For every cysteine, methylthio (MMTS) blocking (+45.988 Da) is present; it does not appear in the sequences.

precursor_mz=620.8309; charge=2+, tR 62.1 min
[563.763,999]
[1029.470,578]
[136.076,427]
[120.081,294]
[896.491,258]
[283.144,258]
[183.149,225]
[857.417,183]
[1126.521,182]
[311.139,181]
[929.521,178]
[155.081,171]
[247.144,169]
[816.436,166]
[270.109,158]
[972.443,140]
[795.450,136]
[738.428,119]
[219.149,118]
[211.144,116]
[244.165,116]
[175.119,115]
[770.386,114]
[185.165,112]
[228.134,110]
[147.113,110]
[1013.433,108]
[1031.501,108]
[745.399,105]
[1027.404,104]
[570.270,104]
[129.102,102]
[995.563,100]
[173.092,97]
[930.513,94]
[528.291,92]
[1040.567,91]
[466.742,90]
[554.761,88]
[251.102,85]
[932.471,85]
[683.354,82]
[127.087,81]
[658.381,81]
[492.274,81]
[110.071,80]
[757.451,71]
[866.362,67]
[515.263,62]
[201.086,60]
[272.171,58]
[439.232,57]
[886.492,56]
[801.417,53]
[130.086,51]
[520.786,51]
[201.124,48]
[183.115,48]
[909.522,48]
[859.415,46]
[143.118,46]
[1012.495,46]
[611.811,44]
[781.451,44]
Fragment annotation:
* 147.113 = y1+
* 244.165 = y2+
* 658.381 = y6+
* 757.451 = y7+
* 886.492 = y8+
* 492.274 = y9++
* 1040.567 = y10+
* 520.786 = y10++
* 201.086 = b2+
* 129.102 = y1-H2O+
* 130.086 = y1-NH3+
* 173.092 = a2+
* 611.811 = parent-H2O++
Suggested sequence: AEGPEVDVSLPK, probability 0.90
Modifications: none
Formula: C54H89N13O20
Monoisotopic mass: 1239.6347 Da
Share of listed intensity explained: 12%
Neutral mass: 1239.647 Da

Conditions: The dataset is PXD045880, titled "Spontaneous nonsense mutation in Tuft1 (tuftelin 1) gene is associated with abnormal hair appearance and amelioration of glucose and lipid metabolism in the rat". The biological material was derived from Rattus norvegicus. Recorded for this sample: strain: BXH6 recombinant inbred; material: liver; genotype: wild type. Protease: trypsin. The fragmentation method was HCD, and the measurements were made on Orbitrap Exploris 480.